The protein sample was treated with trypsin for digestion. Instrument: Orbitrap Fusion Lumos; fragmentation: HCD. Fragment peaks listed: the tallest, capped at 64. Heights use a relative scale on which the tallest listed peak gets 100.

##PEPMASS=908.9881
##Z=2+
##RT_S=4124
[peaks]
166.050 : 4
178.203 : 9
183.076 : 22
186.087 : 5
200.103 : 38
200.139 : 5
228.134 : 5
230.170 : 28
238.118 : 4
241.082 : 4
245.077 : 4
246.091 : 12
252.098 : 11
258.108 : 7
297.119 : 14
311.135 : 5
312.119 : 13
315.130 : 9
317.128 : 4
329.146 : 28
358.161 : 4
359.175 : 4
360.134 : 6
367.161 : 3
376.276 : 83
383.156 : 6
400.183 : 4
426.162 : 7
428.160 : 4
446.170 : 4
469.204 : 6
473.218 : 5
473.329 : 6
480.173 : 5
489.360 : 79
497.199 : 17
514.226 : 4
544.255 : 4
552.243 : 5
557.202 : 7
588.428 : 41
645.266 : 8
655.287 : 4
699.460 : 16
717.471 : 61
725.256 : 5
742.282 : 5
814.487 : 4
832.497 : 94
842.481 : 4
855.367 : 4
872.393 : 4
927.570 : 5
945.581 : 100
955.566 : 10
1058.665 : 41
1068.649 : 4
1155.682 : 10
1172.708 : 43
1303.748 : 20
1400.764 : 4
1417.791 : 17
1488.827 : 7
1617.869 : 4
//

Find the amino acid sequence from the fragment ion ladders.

The precursor at m/z 908.9881 with charge 2+ has a neutral mass of 1815.962 Da.

y series, read from the C-terminus, starting from water plus a proton (19.018):
y1 376.276: +357.258 = K(+229.16)
y2 489.360: +113.084 = L/I
y3 588.428: +99.068 = V
y4 717.471: +129.043 = E
y5 832.497: +115.026 = D
y6 945.581: +113.084 = L/I
y7 1058.665: +113.084 = L/I
y8 1172.708: +114.043 = N
y9 1303.748: +131.040 = M
y10 1417.791: +114.043 = N
y11 1488.827: +71.036 = A
y12 1617.869: +129.042 = E
Whole peptide (MH+) minus the last y ion: 199.10 = a gap that could be A + Q

b series, N-terminal residue first, counted from a proton (1.007):
b2 200.103: +199.096 = a gap that could be A + Q
b3 329.146: +129.043 = E
b4 400.183: +71.037 = A
b5 514.226: +114.043 = N
b6 645.266: +131.040 = M
b8 872.393: +227.127 = a gap that could be A + R, or L/I + N, or Q + V

So far the sequence reads <199.096>EANMNLLDEVLK(tmt), with masses in place of the unread parts. Leu and Ile weigh the same, so both are written L.

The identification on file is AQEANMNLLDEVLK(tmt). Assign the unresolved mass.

Gap 199.096 -> AQ (199.096)
Whole peptide: calculated 1815.960 Da, measured 1815.962.

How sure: very high
Annotation: 945.58 is y6, 832.50 is y5, 376.28 is y1, 489.36 is y2, 717.47 is y4, 1172.71 is y8, 1058.67 is y7, 588.43 is y3, 200.10 is b2, 329.15 is b3, 230.17 is whole tag, 183.08 is b2-NH3, 1303.75 is y9, 1417.79 is y10, 497.20 is b5-NH3, 699.46 is y4-H2O, 297.12 is int(EAN-H2O), 312.12 is b3-NH3, 246.09 is int(NM), 1155.68 is y8-NH3, 315.13 is int(EAN), 645.27 is b6, 258.11 is int(QE), 1488.83 is y11, 383.16 is b4-NH3, 360.13 is int(NMN), 186.09 is int(AN), 742.28 is b7-NH3, 927.57 is y6-H2O, 473.22 is int(NMNL), 311.14 is b3-H2O, 228.13 is int(NL), 200.14 is int(NL-CO), 400.18 is b4, 814.49 is y5-H2O, 514.23 is b5, 872.39 is b8, 317.13 is int(ANM), 358.16 is int(LDE), 1617.87 is y12, 1400.76 is y10-NH3, 359.18 is int(MNL), 245.08 is int(DE), 446.17 is int(EANM), 855.37 is b8-NH3